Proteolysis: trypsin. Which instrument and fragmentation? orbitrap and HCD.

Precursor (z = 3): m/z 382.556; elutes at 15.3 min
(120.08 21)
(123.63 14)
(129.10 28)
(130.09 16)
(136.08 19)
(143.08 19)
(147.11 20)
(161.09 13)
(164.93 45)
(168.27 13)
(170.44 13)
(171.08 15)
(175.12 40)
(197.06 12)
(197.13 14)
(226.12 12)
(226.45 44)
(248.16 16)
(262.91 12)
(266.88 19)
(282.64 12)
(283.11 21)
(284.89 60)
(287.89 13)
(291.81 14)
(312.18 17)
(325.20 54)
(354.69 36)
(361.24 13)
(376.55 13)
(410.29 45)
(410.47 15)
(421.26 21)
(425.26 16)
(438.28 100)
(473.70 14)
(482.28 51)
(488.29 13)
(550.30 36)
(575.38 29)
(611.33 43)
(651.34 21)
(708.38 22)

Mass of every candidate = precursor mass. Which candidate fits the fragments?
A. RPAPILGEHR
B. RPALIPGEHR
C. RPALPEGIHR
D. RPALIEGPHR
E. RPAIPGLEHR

The answer is C, RPALPEGIHR. Tally of matched b and y ions: 4 for A, 6 for B, 9 for C, 6 for D and 7 for E.

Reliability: 99%
Identified fragments: 438.28 b4; 325.20 b3; 482.28 y4; 410.29 a4; 611.33 y5; 175.12 y1; 354.69 y6^2; 708.38 y6; 421.26 b4-NH3; 312.18 y2; 425.26 y3; 376.55 p-H2O^3